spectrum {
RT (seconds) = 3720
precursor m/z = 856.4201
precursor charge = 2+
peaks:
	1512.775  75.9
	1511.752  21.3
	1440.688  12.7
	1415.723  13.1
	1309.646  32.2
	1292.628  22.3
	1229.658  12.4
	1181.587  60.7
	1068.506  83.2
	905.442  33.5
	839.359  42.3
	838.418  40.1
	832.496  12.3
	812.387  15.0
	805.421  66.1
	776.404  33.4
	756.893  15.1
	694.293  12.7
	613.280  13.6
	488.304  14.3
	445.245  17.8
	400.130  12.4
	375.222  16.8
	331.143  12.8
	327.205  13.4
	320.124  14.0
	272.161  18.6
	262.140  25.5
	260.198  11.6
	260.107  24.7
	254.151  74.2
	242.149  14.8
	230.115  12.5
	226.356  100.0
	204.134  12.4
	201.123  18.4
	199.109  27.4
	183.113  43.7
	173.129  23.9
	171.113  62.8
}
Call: VTAMQLYEC[Carbamidomethyl]QLIDK 0.99
PTMs: carbamidomethylation on C9 | Elemental formula: C74H122N18O24S2 | Theoretical neutral mass: 1710.8321 Da | Organism: Homo sapiens
Identified fragments:
173.13: a2
183.11: b2-H2O
201.12: b2
242.15: int(QL)
254.15: b3-H2O
260.11: int(MQ)
262.14: y2
272.16: b3
331.14: int(AMQ)
375.22: y3
488.30: y4
776.40: y6
905.44: y7
1068.51: y8
1181.59: y9
1292.63: y10-NH3
1309.65: y10
1440.69: y11

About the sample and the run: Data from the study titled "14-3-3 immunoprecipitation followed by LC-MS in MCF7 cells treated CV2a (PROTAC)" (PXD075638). The sample under study is from Homo sapiens. Recorded for this sample: strain: MCF7; material: cells; extract: pan-14-3-3 immunoprecipitation. Protease: trypsin. Which instrument and fragmentation? Orbitrap Exploris 480 and HCD.